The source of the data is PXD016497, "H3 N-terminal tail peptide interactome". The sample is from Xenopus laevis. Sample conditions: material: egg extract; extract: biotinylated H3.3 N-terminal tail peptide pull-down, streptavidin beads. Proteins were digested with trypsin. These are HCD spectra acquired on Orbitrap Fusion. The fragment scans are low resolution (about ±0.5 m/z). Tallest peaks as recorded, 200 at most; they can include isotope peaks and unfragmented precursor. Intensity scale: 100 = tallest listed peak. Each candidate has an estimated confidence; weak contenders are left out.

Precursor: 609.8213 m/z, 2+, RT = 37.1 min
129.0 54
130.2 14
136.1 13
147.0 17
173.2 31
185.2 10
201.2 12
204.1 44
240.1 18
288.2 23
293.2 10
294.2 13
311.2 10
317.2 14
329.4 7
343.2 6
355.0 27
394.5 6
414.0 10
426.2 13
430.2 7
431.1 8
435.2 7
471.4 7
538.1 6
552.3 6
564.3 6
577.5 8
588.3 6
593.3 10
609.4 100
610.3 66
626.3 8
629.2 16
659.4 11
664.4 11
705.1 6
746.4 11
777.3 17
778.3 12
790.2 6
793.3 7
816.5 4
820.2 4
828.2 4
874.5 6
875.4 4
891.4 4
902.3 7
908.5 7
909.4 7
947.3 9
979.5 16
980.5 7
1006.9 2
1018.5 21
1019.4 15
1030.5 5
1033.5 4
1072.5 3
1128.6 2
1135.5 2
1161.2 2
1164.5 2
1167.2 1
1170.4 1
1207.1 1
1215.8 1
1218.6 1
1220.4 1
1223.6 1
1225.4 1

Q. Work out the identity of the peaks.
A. 147.0 -> y1+, 204.1 -> y2+, 317.2 -> y3+, 430.2 -> y4+, 593.3 -> y5+, 664.4 -> y6+, 793.3 -> y7+, 908.5 -> y8+, 979.5 -> y9+, 240.1 -> b2+, 311.2 -> b3+, 426.2 -> b4+, 626.3 -> b6+, 902.3 -> b8+, 1072.5 -> b10+, 129.0 -> y1-H2O+, 891.4 -> y8-NH3+, 293.2 -> b3-H2O+, 294.2 -> b3-NH3+, 538.1 -> b5-NH3+, 136.1 -> immonium Y, 980.5 -> y9+ isotope

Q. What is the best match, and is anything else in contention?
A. (pyro)-QKADEAYLIGK (prob. 99%)

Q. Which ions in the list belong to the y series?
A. y1, y2, y3, y4, y5, y6, y7, y8 and y9.

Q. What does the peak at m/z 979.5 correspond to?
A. That peak, m/z 979.5, is y9+: the last 9 residues (ADEAYLIGK), charge 1+.